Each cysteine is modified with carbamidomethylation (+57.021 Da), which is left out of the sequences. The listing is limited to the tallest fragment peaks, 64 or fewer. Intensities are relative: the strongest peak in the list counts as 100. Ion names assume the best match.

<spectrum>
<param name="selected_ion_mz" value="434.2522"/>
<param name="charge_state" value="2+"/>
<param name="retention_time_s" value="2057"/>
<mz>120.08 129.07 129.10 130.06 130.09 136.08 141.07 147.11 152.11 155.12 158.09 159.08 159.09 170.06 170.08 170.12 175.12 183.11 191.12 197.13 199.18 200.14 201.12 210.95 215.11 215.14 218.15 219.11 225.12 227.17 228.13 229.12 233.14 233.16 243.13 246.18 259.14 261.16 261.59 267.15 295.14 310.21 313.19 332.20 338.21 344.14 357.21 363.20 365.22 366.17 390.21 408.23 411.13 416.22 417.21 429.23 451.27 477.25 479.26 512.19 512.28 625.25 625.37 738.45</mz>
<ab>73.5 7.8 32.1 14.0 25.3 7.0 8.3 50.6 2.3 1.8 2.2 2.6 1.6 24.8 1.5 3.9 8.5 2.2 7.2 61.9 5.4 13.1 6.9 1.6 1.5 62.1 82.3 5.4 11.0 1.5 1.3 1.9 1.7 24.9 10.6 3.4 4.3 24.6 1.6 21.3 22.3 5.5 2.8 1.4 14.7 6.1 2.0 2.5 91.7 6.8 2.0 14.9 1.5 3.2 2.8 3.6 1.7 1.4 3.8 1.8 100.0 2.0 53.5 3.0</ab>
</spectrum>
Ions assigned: 512.28 [y4]; 365.22 [y3]; 218.15 [y2]; 120.08 [F immonium]; 215.14 [a2]; 625.37 [y5]; 147.11 [y1]; 129.10 [y1-H2O]; 130.09 [y1-NH3]; 233.16 [internal LF-CO]; 261.16 [internal LF]; 295.14 [internal FF]; 267.15 [internal FF-CO]; 408.23 [internal LFF]; 338.21 [b3-H2O]; 200.14 [y2-H2O]; 225.12 [b2-H2O]; 243.13 [b2]; 191.12 [internal FA-CO]; 201.12 [y2-NH3]; 219.11 [internal FA]; 199.18 [internal LL-CO]; 479.26 [internal LFFA]; 738.45 [y6]; 313.19 [y5^2+]; 227.17 [internal LL]
Best hit: ELLFFAK
Estimated confidence: 99%
Theoretical neutral mass: 866.4902 Da
Mass error: -0.4 ppm
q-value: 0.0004
Organism: Homo sapiens
Specificity: one end was not made by the enzyme

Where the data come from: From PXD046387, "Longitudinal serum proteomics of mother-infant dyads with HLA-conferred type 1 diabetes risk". The origin of the sample is Homo sapiens. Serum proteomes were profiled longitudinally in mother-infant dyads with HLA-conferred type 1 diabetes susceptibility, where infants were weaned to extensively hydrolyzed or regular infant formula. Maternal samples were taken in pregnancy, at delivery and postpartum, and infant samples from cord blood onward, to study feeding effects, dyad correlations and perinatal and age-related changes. Sample conditions: material: cord blood serum; clinical group: HLA-conferred type 1 diabetes risk; time: birth. Digest: trypsin. Fragment spectra were generated by HCD and measured on Q Exactive HF.